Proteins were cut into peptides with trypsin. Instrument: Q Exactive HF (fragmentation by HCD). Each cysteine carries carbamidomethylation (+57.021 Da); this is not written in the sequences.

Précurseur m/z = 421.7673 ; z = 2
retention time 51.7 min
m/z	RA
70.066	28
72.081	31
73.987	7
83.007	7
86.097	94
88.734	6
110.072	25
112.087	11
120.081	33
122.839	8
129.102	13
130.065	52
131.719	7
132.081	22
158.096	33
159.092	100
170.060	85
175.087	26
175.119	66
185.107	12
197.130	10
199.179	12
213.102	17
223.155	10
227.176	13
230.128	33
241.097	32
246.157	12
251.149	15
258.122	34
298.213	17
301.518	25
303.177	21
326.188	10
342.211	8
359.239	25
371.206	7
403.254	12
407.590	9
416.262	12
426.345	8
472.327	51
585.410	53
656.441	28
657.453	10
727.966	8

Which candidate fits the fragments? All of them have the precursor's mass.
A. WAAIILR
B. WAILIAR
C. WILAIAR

B.

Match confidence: 0.99
Ions assigned: 175.12: y1+ | 246.16: y2+ | 359.24: y3+ | 472.33: y4+ | 585.41: y5+ | 656.44: y6+ | 258.12: b2+ | 371.21: b3+ | 342.21: y3-NH3+ | 230.13: a2+ | 199.18: internal IL-CO | 227.18: internal IL | 298.21: internal AIL | 86.10: imm L/I | 112.09: imm R-NH3 | 159.09: imm W